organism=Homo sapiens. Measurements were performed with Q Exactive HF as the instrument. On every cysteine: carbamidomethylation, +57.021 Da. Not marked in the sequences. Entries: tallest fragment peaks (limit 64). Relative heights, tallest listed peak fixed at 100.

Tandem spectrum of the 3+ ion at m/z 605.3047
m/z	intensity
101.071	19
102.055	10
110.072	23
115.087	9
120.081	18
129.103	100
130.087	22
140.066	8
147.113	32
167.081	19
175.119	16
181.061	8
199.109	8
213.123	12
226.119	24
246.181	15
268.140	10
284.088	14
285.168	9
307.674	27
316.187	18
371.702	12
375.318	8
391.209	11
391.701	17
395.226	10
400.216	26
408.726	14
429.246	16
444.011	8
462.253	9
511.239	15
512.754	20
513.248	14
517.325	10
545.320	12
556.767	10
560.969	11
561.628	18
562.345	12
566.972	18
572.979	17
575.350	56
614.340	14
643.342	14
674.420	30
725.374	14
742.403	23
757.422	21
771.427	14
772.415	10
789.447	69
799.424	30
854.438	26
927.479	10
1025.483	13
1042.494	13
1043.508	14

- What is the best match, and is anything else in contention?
  QRLFS(+79.97)QGQDVSNKVK - high

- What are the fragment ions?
  101.071,a1
120.081,imm. F
129.103,y1-H2O
130.087,y1-NH3
147.113,y1
246.181,y2
268.140,b2-NH3
285.168,b2
307.674,b5-H3PO4 2+
371.702,b6-H3PO4 2+
395.226,y7 2+
400.216,b7-H3PO4 2+
429.246,VSNK internal
517.325,a4
545.320,b4
575.350,y5
614.340,b5-H3PO4
674.420,y6
742.403,b6-H3PO4
772.415,y7-NH3
789.447,y7
799.424,b7-H3PO4
927.479,b8-H3PO4